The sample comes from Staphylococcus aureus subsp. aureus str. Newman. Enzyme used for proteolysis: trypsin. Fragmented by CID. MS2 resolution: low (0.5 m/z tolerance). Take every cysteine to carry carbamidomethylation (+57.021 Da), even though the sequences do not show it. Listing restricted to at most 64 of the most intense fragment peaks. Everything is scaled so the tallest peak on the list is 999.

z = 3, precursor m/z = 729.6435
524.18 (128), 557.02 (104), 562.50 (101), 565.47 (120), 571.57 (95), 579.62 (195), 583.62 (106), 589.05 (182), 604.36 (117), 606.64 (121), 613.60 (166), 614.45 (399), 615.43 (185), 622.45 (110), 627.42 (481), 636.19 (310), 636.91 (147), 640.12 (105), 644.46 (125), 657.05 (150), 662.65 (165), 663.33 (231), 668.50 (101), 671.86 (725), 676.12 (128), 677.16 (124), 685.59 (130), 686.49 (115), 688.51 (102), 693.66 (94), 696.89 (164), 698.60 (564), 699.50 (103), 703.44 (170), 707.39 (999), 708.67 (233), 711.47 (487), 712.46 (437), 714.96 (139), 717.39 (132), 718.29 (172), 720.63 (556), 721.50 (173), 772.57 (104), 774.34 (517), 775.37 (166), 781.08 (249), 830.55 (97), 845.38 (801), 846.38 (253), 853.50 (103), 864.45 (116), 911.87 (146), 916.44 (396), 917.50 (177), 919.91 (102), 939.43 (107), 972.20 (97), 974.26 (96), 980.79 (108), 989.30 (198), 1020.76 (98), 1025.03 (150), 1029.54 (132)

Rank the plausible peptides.
SLHDNEDEAM(ox)LAAFYDDSK (prob. 99%)

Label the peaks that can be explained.
m/z 627.42: y5
m/z 774.34: y6
m/z 845.38: y7
m/z 916.44: y8
m/z 1029.54: y9
m/z 589.05: y10^2
m/z 636.19: b11^2
m/z 671.86: b12^2
m/z 707.39: b13^2
m/z 781.08: b14^2
m/z 919.91: b16^2
m/z 775.37: y6 M+1
m/z 846.38: y7 M+1
m/z 917.50: y8 M+1

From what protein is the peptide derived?
Glutamate synthase, large subunit (gltB, A0A0H3KEH4), residues 1469 to 1487.

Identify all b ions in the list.
b11, b12, b13, b14 and b16.